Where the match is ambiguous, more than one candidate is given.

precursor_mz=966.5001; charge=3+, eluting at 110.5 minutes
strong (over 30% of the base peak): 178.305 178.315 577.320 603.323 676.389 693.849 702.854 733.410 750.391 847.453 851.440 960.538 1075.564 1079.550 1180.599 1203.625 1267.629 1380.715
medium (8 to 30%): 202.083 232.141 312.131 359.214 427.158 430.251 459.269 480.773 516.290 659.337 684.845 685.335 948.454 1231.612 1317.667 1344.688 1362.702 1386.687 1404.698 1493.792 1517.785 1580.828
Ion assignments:
| m/z | ion |
|---|---|
| 232.141 | y2 +GR |
| 459.269 | y5 +GGI |
| 516.290 | y6 +G |
| 603.323 | y7 +S |
| 750.391 | y8 +F |
| 851.440 | y9 +T |
| 1079.550 | y11 +LD |
| 1180.599 | y12 +T |
| 1267.629 | y13 +S |
| 1380.715 | y14 +L |
| 1493.792 | y15 +I |
| 1580.828 | y16 +S |
| 359.214 | b1 +[TMT6plex]-E |
| 430.251 | b2 +A |
| 577.320 | b3 +F |
| 676.389 | b4 +V |
| 733.410 | b5 +G |
| 847.453 | b6 +N |
| 960.538 | b7 +L |
| 1075.564 | b8 +D |
| 1203.625 | b9 +Q |
| 1317.667 | b10 +N |
| 1404.698 | b11 +S |
| 1517.785 | b12 +I |
| 948.454 | y10-H2O |
| 1362.702 | y14-H2O |
| 1386.687 | b11-H2O |
| 202.083 | int NS |
Best match: [TMT6plex]-EAFVGNLDQNSILSTLDTFSGGGIGR - 0.99
Modified residues: a TMT 6/10/11-plex tag on the N-terminus; Chemical formula: C123[13C]4H202N33[15N]O43; Theoretical neutral mass: 2896.4770 Da; Error: +0.5 ppm; Residues the ladder does not order: L16-D17, G22-I24, G25-R26

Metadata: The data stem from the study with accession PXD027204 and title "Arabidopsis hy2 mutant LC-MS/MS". The sample is from Arabidopsis thaliana. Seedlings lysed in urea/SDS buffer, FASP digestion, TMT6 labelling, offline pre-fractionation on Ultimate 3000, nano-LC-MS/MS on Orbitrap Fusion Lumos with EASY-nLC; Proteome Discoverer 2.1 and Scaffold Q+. Conditions of this sample: strain: Col-4; material: seedlings; genotype: wild type; medium: half-strength Murashige and Skoog, 1% sucrose, agar; fraction: 5. Protein digestion was performed with trypsin. Instrument = Orbitrap Fusion Lumos; fragmentation = HCD.